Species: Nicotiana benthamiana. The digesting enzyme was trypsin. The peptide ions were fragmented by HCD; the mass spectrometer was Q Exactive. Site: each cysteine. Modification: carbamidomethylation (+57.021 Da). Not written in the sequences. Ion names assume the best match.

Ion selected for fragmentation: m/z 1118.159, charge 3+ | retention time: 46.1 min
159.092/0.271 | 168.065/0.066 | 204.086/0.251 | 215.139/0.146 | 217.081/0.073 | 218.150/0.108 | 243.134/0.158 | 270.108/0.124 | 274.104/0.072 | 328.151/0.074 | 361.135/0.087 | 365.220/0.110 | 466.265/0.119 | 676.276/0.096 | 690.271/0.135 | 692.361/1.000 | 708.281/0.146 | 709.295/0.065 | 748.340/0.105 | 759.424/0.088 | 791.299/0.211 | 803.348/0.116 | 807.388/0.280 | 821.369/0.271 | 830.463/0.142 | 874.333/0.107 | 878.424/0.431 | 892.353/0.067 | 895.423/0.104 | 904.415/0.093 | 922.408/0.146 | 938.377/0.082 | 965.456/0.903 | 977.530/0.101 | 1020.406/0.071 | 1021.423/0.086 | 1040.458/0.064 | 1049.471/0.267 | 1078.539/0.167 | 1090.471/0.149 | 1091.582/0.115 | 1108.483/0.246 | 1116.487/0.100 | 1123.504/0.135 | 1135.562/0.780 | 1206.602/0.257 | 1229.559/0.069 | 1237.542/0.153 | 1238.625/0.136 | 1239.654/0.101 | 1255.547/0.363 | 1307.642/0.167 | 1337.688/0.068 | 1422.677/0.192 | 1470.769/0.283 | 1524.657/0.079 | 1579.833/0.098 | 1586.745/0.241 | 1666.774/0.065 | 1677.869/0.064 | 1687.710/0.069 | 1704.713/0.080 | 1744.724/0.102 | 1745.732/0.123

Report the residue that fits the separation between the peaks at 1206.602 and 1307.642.
The residue mass of threonine (T) is 101.048, which matches the gap of 101.040.

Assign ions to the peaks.
- 218.150: y2
- 365.220: y3
- 466.265: y4
- 692.361: y6
- 807.388: y7
- 878.424: y8
- 965.456: y9
- 1078.539: y10
- 1135.562: y11
- 1206.602: y12
- 1307.642: y13
- 1422.677: y14
- 1049.471: y20++
- 274.104: b3
- 361.135: b4
- 708.281: b7
- 821.369: b8
- 922.408: b9
- 1108.483: b11
- 1255.547: b12
- 1524.657: b15
- 1687.710: b16
- 1744.724: b17
- 1040.458: y20-H2O++
- 690.271: b7-H2O
- 803.348: b8-H2O
- 1090.471: b11-H2O
- 1237.542: b12-H2O
- 215.139: internal-LT
- 217.081: internal-ES
- 270.108: internal-PGD
- 328.151: internal-PET
- 676.276: internal-PGDYGW
- 159.092: Imm-W
- 1745.732: b17 isotope

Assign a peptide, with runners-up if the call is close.
* SGESPSYLTGEFPGDYGWDTAGLSADPETFAK (confidence 0.99)